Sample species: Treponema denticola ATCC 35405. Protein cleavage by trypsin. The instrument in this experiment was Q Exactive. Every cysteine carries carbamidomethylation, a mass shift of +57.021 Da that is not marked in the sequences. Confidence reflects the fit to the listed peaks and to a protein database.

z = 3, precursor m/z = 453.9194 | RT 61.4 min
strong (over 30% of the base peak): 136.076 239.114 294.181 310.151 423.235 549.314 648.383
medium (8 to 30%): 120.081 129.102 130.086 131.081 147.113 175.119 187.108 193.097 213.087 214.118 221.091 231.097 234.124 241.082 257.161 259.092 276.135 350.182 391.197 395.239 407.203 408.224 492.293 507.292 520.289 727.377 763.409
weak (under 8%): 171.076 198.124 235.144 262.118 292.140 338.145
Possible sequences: {"THALPLGYVNFK": "high, 99%"}
Modified residues: none | Error: +1.2 ppm | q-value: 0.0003 | Precursor neutral mass: 1358.736 Da | Stretches of unproven order: T1-H2, G7-Y8
Ion assignments: 120.081: immonium F, 129.102: y1-H2O, 130.086: y1-NH3, 136.076: immonium Y, 147.113: y1, 193.097: int(GY-CO), 214.118: int(VN), 221.091: int(GY), 234.124: int(NF-CO), 239.114: b2, 262.118: int(NF), 292.140: b3-H2O, 294.181: y2, 310.151: b3, 391.197: y3-NH3, 395.239: a4, 408.224: y3, 423.235: b4, 492.293: a5, 507.292: y4, 520.289: b5, 727.377: y6